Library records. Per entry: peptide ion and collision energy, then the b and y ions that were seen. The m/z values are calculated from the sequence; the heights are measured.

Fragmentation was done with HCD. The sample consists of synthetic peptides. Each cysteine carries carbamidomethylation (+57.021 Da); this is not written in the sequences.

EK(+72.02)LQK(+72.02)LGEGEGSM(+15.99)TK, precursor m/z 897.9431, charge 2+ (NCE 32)
147.1128 194 y1
248.1605 70 y2
330.1660 606 b2
395.1959 34 y3
443.2500 66 b3
482.2279 24 y4
539.2494 447 y5
571.3086 181 b4
668.2920 38 y6
676.8218 35 y12++
725.3134 461 y7
733.3638 22 y13++
771.4247 166 b5
854.3560 307 y8
911.3775 999 y9
1024.4615 382 y10
1224.5776 234 y11
1352.6362 145 y12
1465.7203 84 y13

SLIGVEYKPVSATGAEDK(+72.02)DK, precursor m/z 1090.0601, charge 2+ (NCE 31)
147.1128 54 y1
201.1234 207 b2
262.1397 58 y2
314.2074 45 b3
371.2289 201 b4
462.2558 226 y3
470.2973 115 b5
577.2828 189 y4
599.3399 182 b6
645.3146 4 y12++
673.3718 9 b13++
706.3254 38 y5
762.4033 112 b7
777.3625 44 y6
790.8937 40 y14++
834.3840 50 y7
855.4150 74 y15++
890.4982 83 b8
904.9493 63 y16++
933.4600 117 y17++
935.4316 98 y8
990.0020 113 y18++
1006.4688 55 y9
1017.0073 38 b19++
1086.6194 83 b10
1093.5007 126 y10
1192.5692 16 y11
1244.6885 26 b12
1289.6219 999 y12
1402.7577 6 b14
1417.7169 108 y13
1473.7948 37 b15
1580.7803 83 y14
1602.8374 32 b16
1709.8229 61 y15

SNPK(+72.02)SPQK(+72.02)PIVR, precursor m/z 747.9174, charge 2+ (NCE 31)
175.1190 289 y1
202.0822 248 b2
274.1874 23 y2
299.1350 60 b3
342.1716 10 b6++
387.2714 3 y3
406.7531 3 y6++
455.2794 114 y7++
484.3242 283 y4
498.7955 19 y8++
499.2511 94 b4
586.2831 76 b5
598.8535 6 y9++
611.3273 7 b10++
647.3799 860 y10++
684.4403 83 y5
811.3945 18 b7
812.4988 43 y6
909.5516 999 y7
996.5837 930 y8
1011.5106 81 b8
1108.5634 4 b9
1196.6997 80 y9
1293.7526 147 y10
1320.7158 2 b11

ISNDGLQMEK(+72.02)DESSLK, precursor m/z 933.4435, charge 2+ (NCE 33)
147.1128 504 y1
201.1234 79 b2
260.1969 255 y2
315.1663 81 b3
347.2289 594 y3
563.3035 999 y5
678.3304 468 y6
1551.7207 69 y13

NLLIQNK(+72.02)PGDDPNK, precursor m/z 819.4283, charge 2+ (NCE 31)
147.1128 65 y1
228.1343 754 b2
261.1557 67 y2
341.2183 999 b3
358.2085 509 y3
454.3024 103 b4
473.2354 182 y4
582.3610 9 b5
588.2624 41 y5
645.2839 53 y6
689.3541 3 b12++
696.4039 22 b6
705.8648 11 y12++
742.3366 948 y7
896.5200 52 b7
942.4527 225 y8
993.5728 7 b8
1056.4956 194 y9
1165.6212 6 b10
1184.5542 125 y10
1280.6481 34 b11
1297.6383 180 y11
1410.7223 42 y12

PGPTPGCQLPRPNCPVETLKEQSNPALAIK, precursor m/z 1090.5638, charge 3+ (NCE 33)
147.1128 342 y1
260.1969 327 y2
331.2340 655 y3
444.3181 234 y4
471.2744 152 y9++
612.4079 999 y6
726.4509 294 y7
813.4828 368 y8
941.5414 361 y9
1070.5841 834 y10

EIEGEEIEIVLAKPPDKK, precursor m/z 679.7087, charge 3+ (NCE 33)
147.1128 217 y1
243.1339 331 b2
275.2078 264 y2
372.1765 122 b3
390.2347 15 y3
429.1980 71 b4
448.7818 54 y8++
487.2875 46 y4
498.3160 73 y9++
554.8581 75 y10++
558.2406 113 b5
584.3402 999 y5
619.3793 163 y11++
675.9214 136 y12++
687.2832 69 b6
712.4352 223 y6
740.4427 114 y13++
783.4723 318 y7
800.3672 50 b7
804.9640 26 y14++
833.4747 216 y15++
896.5564 420 y8
897.9960 121 y16++
995.6248 373 y9
1108.7089 206 y10
1237.7515 206 y11
1350.8356 33 y12

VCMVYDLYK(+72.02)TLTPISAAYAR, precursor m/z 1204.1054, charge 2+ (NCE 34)
175.1190 297 y1
409.2194 146 y3
480.2565 149 y4
638.3256 155 y6
848.4625 999 y8
949.5101 585 y9
1062.5942 410 y10
1163.6418 688 y11
1363.7579 418 y12
1526.8213 269 y13
1639.9054 121 y14
1917.9956 106 y16